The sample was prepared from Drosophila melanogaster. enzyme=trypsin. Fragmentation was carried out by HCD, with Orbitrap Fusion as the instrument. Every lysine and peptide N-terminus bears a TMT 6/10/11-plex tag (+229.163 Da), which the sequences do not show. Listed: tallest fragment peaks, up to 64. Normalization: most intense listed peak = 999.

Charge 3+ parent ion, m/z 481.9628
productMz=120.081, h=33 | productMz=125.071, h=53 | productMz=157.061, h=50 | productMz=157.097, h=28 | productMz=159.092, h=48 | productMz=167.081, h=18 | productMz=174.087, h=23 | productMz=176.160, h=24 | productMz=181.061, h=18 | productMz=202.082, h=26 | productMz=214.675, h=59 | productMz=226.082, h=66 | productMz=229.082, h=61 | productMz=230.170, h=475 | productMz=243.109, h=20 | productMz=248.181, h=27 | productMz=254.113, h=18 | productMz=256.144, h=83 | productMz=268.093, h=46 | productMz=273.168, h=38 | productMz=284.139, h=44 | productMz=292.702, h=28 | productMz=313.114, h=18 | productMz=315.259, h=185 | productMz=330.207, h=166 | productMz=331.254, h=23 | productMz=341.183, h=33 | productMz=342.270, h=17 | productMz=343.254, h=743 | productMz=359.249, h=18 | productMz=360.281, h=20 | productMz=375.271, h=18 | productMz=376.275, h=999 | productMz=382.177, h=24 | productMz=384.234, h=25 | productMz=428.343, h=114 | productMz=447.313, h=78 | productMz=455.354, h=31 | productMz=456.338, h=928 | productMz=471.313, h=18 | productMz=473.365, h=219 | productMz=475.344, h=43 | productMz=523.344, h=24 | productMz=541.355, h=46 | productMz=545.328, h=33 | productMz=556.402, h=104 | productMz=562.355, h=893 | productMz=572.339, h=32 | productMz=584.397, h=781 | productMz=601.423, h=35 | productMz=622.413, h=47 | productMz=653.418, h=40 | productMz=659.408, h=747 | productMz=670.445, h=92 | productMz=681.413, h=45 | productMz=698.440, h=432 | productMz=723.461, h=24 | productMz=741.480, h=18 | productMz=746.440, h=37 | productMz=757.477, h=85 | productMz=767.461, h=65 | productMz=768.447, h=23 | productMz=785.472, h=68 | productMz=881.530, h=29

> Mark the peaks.
y1 = 376.275, b2 = 456.338, y2 = 562.355, b3 = 584.397, y3 = 659.408, b1 = 343.254, tag ion = 230.170, b4 = 698.440, a1 = 315.259, y3(2+) = 330.207, a2 = 428.343, a3 = 556.402, a4 = 670.445, a5 = 757.477, int PW-28 = 256.144, b5 = 785.472, b5-18 = 767.461, Imm-W = 159.092, b4-17 = 681.413, int PW = 284.139, y2-17(2+) = 273.168, y4 = 746.440, y2-17 = 545.328, int NS = 202.082, int NS-28 = 174.087, b5-17 = 768.447, int QN = 243.109, y1-17 = 359.249

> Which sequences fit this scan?
LIQNSPWK - firm

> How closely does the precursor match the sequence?
Calculated m/z: 481.9623; error: +1.0 ppm.

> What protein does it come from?
Nahoda protein (nahoda, Q9GP66), residues 1124 to 1131.

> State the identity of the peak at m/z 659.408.
m/z 659.408, ion y3, the last 3 residues (PWK), charge 1+.